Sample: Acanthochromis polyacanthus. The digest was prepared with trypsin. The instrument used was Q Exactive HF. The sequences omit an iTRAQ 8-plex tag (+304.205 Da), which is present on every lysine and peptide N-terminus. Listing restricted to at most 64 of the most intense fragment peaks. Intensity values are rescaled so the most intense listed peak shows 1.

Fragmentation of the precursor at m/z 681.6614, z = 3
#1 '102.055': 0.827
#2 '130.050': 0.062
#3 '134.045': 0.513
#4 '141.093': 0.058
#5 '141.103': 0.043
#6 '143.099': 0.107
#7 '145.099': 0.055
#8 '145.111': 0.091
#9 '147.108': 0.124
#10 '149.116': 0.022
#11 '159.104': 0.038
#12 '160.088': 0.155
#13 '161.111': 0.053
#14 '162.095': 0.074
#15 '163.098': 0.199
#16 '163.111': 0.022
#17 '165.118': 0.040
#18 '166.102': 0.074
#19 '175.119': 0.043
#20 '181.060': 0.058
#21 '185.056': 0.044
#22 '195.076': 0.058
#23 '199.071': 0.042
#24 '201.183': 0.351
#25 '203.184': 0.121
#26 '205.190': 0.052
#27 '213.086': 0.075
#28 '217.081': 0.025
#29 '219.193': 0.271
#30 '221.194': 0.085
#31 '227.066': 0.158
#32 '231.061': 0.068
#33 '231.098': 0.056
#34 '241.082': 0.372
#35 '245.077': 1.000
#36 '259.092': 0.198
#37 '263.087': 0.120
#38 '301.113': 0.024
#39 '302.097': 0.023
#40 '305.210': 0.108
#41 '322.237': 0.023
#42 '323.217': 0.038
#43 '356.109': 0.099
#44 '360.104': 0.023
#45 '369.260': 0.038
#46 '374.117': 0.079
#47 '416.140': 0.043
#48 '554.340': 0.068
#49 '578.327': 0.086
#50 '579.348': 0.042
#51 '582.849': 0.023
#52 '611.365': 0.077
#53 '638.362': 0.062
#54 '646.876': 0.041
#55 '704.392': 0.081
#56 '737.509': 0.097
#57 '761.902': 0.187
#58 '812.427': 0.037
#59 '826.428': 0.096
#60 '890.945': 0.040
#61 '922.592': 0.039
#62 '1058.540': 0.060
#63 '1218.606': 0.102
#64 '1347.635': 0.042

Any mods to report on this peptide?
Modifications to report: none.

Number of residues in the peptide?
The peptide is 15 residues long.

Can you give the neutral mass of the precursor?
Neutral mass = 3 × (m/z − 1.00728) = 2041.962 Da.

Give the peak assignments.
m/z 134.05: y1 +D
m/z 263.09: y2 +E
m/z 737.51: b1 +K
m/z 369.26: b1^2
m/z 922.59: b3 +GQ
m/z 554.34: b6^2 +GGA
m/z 582.85: b7^2 +G
m/z 611.37: b8^2 +G
m/z 646.88: b9^2 +A
m/z 704.39: b10^2 +D
m/z 761.90: b11^2 +D
m/z 826.43: b12^2 +E
m/z 890.95: b13^2 +E
m/z 245.08: y2-H2O
m/z 374.12: y3-H2O
m/z 638.36: b9-NH3^2
m/z 301.11: internal GGAD
m/z 302.10: internal ADD
m/z 360.10: internal DDE
m/z 102.06: imm. E
m/z 305.21: cleaved tag

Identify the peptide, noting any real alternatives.
KGQGGAGGADDEEED - 99%

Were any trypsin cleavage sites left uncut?
The count is 1, after K1.

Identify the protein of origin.
Small ribosomal subunit protein uS4 (A0A3Q1F6U7), residues 180 to 194.

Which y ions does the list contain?
y1 and y2.

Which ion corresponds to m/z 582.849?
At m/z 582.849 the ion is b7^2, which denotes the first 7 residues (KGQGGAG), charge 2+.